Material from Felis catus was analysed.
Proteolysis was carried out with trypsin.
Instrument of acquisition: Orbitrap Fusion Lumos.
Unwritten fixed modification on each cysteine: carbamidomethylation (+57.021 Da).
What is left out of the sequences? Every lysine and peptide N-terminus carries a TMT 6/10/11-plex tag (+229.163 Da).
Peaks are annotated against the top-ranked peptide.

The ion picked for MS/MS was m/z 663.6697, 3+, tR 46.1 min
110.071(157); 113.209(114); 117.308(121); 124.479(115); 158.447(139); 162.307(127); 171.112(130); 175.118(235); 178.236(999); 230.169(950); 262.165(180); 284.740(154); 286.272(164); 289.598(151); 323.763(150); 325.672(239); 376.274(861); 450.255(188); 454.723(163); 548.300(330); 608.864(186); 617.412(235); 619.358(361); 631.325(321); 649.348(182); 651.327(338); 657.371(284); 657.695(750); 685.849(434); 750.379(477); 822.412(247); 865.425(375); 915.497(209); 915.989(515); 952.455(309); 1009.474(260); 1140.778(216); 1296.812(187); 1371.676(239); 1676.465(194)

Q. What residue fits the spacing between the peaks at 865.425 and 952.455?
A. The match is serine (S): gap 87.030, residue mass 87.032.

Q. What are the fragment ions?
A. 230.17 [whole tag] | 376.27 [y1] | 865.43 [b7] | 619.36 [y3] | 651.33 [b5] | 952.46 [b8] | 1009.47 [b9] | 450.26 [b2]

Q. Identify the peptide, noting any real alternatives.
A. GYGGSVDSGPTYNEK 0.99

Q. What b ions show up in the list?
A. b2, b5, b7, b8 and b9.

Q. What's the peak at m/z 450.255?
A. The identity of the m/z 450.255 peak is b2: the first 2 residues (GY), charge 1+.

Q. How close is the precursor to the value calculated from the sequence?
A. With a calculated m/z of 663.6704, the error comes to -1.0 ppm.